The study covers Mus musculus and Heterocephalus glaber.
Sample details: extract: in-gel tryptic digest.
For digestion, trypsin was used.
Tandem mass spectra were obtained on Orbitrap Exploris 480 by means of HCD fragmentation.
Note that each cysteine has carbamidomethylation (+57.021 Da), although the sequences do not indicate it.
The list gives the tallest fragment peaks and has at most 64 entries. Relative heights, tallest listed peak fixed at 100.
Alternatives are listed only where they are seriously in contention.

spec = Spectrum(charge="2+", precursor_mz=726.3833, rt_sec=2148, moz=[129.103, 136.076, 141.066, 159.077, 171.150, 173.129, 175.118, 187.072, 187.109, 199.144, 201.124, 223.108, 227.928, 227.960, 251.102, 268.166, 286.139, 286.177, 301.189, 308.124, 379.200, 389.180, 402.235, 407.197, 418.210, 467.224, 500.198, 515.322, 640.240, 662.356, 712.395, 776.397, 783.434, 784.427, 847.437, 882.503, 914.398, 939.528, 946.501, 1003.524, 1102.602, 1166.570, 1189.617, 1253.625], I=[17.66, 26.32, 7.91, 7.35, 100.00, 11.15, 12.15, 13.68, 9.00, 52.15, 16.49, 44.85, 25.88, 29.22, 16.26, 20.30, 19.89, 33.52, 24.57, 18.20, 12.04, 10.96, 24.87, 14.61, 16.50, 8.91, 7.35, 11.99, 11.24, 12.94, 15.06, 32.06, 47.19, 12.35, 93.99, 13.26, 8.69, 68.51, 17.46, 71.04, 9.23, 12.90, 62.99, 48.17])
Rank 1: VVSYGVANM[Oxidation]LTGPK
Assignment confidence: 99%
PTMs: oxidation on M9
Elemental formula: C64H106N16O20S
Calculated monoisotopic mass: 1450.7490 Da
Precursor mass error: +2.1 ppm
Share of listed intensity explained: 78%
Backbone bonds with an ion: 10 of 13
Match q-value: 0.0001
Order not fixed by the main ion series: G12-K14
Peak assignments: 129.103 = y1-18, 136.076 = Imm-Y, 141.066 = TG-18 internal, 159.077 = TG internal, 171.150 = a2, 187.109 = VS internal, 199.144 = b2, 223.108 = SY-28 internal, 251.102 = SY internal, 268.166 = b3-18, 286.177 = b3, 301.189 = y3, 308.124 = SYG internal, 402.235 = y4, 515.322 = y5, 662.356 = y6, 712.395 = y7-64, 776.397 = y7, 783.434 = y8-64, 847.437 = y8, 882.503 = y9-64, 939.528 = y10-64, 946.501 = y9, 1003.524 = y10, 1189.617 = y12-64, 1253.625 = y12